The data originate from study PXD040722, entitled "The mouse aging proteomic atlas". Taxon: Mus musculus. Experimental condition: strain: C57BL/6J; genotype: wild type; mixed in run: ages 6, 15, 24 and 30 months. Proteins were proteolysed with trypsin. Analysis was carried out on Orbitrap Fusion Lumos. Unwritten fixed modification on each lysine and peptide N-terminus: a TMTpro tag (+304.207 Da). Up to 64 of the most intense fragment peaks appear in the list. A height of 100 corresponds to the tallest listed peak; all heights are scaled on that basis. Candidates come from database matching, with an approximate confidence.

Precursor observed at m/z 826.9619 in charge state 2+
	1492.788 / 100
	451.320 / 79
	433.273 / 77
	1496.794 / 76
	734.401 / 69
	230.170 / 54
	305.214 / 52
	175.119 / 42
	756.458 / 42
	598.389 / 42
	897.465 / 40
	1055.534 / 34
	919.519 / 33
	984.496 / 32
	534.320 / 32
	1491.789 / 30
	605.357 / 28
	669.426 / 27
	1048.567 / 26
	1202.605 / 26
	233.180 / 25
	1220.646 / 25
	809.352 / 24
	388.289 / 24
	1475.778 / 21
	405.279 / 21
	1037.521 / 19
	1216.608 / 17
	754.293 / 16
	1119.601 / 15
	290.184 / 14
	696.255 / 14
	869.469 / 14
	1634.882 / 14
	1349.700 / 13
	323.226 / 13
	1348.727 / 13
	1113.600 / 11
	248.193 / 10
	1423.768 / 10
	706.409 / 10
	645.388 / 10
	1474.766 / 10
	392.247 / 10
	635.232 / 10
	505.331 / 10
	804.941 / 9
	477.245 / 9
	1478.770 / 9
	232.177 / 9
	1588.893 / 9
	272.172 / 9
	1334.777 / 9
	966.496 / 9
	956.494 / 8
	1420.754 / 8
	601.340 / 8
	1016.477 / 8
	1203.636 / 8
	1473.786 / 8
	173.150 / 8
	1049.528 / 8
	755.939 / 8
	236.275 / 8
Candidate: QTAEYSAFK
Estimated probability: 99%
Competing matches: nothing close
Mods: only the fixed ones
Calculated mass: 1651.9067 Da
Precursor error: +1.6 ppm
Share of listed intensity explained: 50%
Bond coverage: 8 of 8
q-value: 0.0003
From protein: Outer dense fiber protein 2 (Odf2, A3KGV1)
Organism: Mus musculus
Precursor neutral mass: 1651.909 Da
Stretches of unproven order: none
Identified fragments: 305.214 tag ion; 405.279 a1+; 433.273 b1+; 451.320 y1+; 534.320 b2+; 598.389 y2+; 605.357 b3+; 669.426 y3+; 706.409 a4+; 734.401 b4+; 756.458 y4+; 869.469 a5+; 897.465 b5+; 919.519 y5+; 984.496 b6+; 1037.521 b7-H2O+; 1048.567 y6+; 1055.534 b7+; 1119.601 y7+; 1202.605 b8+; 1220.646 y8+